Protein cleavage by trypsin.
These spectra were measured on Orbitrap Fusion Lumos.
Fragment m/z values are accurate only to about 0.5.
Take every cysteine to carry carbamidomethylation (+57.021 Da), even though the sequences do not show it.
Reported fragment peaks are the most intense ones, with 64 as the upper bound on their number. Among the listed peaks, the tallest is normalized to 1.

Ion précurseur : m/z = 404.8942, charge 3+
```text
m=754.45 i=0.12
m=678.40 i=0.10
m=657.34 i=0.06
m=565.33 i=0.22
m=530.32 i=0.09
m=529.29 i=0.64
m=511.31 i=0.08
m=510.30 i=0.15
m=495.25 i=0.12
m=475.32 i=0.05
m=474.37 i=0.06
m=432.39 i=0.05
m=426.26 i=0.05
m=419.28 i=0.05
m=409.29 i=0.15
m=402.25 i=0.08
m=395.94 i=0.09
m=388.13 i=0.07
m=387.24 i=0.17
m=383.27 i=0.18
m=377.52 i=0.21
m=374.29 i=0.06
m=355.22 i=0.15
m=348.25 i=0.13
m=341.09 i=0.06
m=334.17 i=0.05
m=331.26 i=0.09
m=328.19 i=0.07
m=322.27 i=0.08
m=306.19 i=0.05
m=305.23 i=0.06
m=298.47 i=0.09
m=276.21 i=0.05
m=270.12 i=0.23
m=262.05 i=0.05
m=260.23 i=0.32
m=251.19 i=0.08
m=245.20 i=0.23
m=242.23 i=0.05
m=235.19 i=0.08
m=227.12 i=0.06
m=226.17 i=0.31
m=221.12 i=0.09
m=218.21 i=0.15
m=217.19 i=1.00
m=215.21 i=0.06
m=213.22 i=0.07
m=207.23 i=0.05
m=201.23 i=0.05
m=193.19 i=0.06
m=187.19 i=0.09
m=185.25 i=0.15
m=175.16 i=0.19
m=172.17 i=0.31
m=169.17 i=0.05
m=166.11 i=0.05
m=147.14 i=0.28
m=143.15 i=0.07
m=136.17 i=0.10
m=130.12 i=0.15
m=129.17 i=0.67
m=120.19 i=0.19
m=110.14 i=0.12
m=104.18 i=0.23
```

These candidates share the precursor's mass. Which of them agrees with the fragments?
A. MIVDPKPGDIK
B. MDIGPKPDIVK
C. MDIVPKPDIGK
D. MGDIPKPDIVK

The answer is A.

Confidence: high
Assignments: [(147.14, "y1"), (260.23, "y2"), (432.39, "y4"), (529.29, "y5"), (657.34, "y6"), (754.45, "y7"), (245.20, "b2"), (129.17, "y1-H2O"), (242.23, "y2-H2O"), (217.19, "a2"), (530.32, "y5 13C")]